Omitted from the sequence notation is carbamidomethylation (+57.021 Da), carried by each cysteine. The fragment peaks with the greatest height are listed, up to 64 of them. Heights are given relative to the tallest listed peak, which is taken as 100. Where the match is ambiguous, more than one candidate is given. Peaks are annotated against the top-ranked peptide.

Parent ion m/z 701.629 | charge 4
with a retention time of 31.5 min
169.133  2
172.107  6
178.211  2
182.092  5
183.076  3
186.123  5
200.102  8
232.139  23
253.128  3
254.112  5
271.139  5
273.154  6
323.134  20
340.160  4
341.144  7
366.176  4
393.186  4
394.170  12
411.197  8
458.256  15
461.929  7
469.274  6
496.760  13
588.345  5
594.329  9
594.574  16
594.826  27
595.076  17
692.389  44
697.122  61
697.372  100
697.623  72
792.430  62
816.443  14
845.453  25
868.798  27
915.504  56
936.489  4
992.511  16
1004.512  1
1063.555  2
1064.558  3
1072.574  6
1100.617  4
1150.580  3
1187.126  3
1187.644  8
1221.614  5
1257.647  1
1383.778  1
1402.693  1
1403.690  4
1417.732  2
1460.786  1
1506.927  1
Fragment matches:
  232.139 y2
  588.345 y5
  915.504 y8
  458.256 y8 2+
  1100.617 y10
  1187.644 y11
  594.329 y11 2+
  1383.778 y13
  692.389 y13 2+
  461.929 y13 3+
  792.430 y22 3+
  868.798 y25 3+
  200.102 b2
  271.139 b3
  182.092 b2-H2O
  183.076 b2-NH3
  253.128 b3-H2O
  254.112 b3-NH3
  340.160 b4-H2O
  341.144 b4-NH3
  411.197 b5-H2O
  1004.512 b10-NH3
  1402.693 b14-H2O
  1403.690 b14-NH3
  936.489 b19-NH3 2+
  172.107 a2
  697.122 precursor-H2O 4+
  697.372 precursor-NH3 4+
  186.123 int. GK
  273.154 int. SGK
  469.274 int. PVSGK
  697.623 precursor-NH3 4+ isotope
Best candidate: QAASAPPLRELGNDPVSGKPMVIKDGR
Confidence: 90%
Formula: C120H203N37O38S | Monoisotopic mass: 2802.4810 Da | Explained intensity: 74% | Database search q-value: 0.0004 | Organism: Mycolicibacterium smegmatis

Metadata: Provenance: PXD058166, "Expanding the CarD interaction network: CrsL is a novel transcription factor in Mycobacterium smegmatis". The sample was obtained from Mycolicibacterium smegmatis. Sample conditions: material: cells; genotype: CarD-FLAG; treatment: anhydrotetracycline induction; dose: 1 ng/mL anhydrotetracycline; time: exponential phase (6 h); medium: Middlebrook 7H9 with 0.2% glycerol and 0.05% Tween 80; extract: anti-FLAG immunoprecipitation eluate. Enzyme used for proteolysis: trypsin. Recorded with HCD fragmentation (instrument: Orbitrap Fusion Lumos).